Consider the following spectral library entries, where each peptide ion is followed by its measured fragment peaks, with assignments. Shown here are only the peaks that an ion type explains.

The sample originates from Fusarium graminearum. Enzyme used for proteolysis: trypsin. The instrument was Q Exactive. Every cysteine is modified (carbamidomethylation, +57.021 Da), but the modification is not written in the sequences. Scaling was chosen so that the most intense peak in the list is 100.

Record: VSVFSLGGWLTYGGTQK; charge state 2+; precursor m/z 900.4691
129.102 3 y1-H2O
136.076 2 immonium Y
147.113 3 y1
159.092 3 immonium W
159.113 8 a2
169.098 5 b2-H2O
187.108 17 b2
217.097 3 internal FS-H2O
219.150 6 internal VF-CO
235.108 6 internal FS
247.146 5 internal VF
257.163 3 y2-H2O
258.146 6 y2-NH3
268.166 43 b3-H2O
275.173 4 y2
286.177 9 b3
301.130 4 internal GGW
316.165 15 internal SVF-H2O
334.177 15 internal SVF
376.221 8 y3
415.236 5 b4-H2O
421.211 5 internal SVFS
433.245 13 b4
472.254 6 y5-H2O
490.265 39 y5
502.268 4 b5-H2O
635.317 5 y6-H2O
653.326 37 y6
754.375 50 y7
867.458 41 y8
1053.540 19 y9
1110.563 35 y10
1149.570 10 y11-H2O
1167.582 100 y11
1280.669 26 y12
1367.698 41 b13
1514.770 18 y14
Estimated confidence: almost certain, 99%

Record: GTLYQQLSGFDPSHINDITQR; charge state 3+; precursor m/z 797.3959
175.119 12 y1
201.124 5 internal LS
214.155 4 internal QL-CO
242.150 6 internal QL
249.161 11 internal LY-CO
254.150 58 b3-H2O
257.124 11 internal QQ
263.103 5 internal FD
272.161 16 b3
277.155 5 internal LY
292.130 24 internal YQ
303.177 5 y2
320.125 5 internal GFD
322.150 6 internal PSH
370.208 4 internal QQL
387.200 4 y3-NH3
404.227 15 y3
407.158 13 internal SGFD
407.232 9 a4
420.188 12 internal YQQ
435.229 9 b4
498.767 24 y8^2
517.312 37 y4
533.275 6 y9-H2O^2
542.284 8 y9^2
545.274 4 b5-H2O
546.260 4 b5-NH3
563.285 5 b5
581.803 4 y10-H2O^2
582.302 10 y10-NH3^2
590.808 77 y10^2
632.343 11 y5
648.319 16 y11^2
664.308 6 internal PSHIND
721.856 7 y12^2
746.381 58 y6
750.367 31 y13^2
784.878 3 y14-H2O^2
785.374 9 y14-NH3^2
793.884 70 y14^2
841.923 4 y15-NH3^2
850.425 37 y15^2
859.466 46 y7
905.453 11 y16-H2O^2
905.945 34 y16-NH3^2
914.455 11 y16^2
969.472 9 y17-H2O^2
969.973 29 y17-NH3^2
978.479 6 y17^2
996.528 23 y8
1060.013 9 y18^2
1060.515 13 y18^2 13C
1083.551 11 y9
1162.604 4 y10-H2O
1163.589 5 y10-NH3
1180.610 100 y10
1295.636 20 y11
1499.732 8 y13
1586.769 12 y14
1699.840 4 y15
Estimated confidence: almost certain, 99%

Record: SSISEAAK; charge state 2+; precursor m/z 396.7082
60.045 30 a1
84.045 8 immonium E-H2O
84.082 10 immonium K-NH3
86.097 100 immonium L/I
102.056 18 immonium E
129.103 17 y1-H2O
130.087 7 y1-NH3
143.082 2 internal AA
147.077 52 a2
147.113 17 y1
157.061 3 b2-H2O
175.072 28 b2
189.087 2 internal SE-CO
200.140 4 y2-H2O
201.124 8 y2-NH3
217.082 9 internal SE
218.151 15 y2
270.145 5 b3-H2O
288.120 19 internal SEA
289.188 17 y3
309.677 2 y6^2
312.157 3 internal ISE-H2O
330.166 3 internal ISE
359.158 7 internal SEAA
400.222 3 y4-H2O
401.208 3 y4-NH3
418.232 7 y4
505.263 49 y5
618.348 16 y6
705.382 2 y7
Estimated confidence: almost certain, 99%